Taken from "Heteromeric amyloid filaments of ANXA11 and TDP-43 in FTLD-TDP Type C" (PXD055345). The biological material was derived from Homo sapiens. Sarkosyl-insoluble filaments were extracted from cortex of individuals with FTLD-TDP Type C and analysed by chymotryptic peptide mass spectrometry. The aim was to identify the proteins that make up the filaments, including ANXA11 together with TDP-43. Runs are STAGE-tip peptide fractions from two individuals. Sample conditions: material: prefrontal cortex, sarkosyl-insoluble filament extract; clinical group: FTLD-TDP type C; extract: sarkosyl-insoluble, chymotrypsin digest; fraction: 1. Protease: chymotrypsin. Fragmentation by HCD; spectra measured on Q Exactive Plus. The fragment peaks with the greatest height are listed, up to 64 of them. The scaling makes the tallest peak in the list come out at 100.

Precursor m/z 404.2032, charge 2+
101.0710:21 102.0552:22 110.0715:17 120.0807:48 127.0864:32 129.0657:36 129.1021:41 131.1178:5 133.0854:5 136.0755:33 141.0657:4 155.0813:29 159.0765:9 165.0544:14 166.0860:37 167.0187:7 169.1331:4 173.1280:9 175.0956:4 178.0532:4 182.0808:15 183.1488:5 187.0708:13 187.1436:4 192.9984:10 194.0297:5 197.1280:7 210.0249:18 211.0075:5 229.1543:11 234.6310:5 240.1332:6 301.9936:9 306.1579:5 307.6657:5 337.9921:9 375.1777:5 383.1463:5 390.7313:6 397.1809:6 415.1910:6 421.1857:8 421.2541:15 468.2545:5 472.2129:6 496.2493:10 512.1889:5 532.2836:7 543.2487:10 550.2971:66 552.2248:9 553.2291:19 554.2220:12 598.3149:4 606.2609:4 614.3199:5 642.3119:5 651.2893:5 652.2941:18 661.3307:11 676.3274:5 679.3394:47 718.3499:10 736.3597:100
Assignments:
166.0860,y1
421.2541,y3
550.2971,y4
679.3394,y5
736.3597,y6
129.0657,b2
543.2487,b5
532.2836,y4-H2O
661.3307,y5-H2O
718.3499,y6-H2O
101.0710,a2
159.0765,internal GE-CO
187.0708,internal GE
397.1809,internal EER-H2O
415.1910,internal EER
472.2129,internal GEER
102.0552,imm(E)
120.0807,imm(F)
Rank 1: AGEERVF (high, 99%)
PTMs: none; Formula: C35H54N10O12; Calculated mass: 806.3923 Da; Error: -0.5 ppm; Share of listed intensity explained: 51%; Bonds covered: 6 of 6; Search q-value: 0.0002; Source protein: Bcl-2-associated transcription factor 1 (BCLAF1, Q9NYF8); Position in protein: 669-675; Stretches of unproven order: none